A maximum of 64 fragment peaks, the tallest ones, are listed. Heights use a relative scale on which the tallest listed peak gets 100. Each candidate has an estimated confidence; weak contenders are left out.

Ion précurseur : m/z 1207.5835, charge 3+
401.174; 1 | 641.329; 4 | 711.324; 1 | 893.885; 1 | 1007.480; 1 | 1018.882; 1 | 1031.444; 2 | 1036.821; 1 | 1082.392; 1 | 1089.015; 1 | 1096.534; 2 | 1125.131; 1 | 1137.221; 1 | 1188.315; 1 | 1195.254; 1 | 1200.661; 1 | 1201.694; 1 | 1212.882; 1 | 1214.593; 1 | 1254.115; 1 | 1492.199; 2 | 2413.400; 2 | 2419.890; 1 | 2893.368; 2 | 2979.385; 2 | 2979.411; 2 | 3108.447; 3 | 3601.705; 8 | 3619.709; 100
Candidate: unassigned

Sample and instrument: Proteins were proteolysed with trypsin. Run on Q Exactive.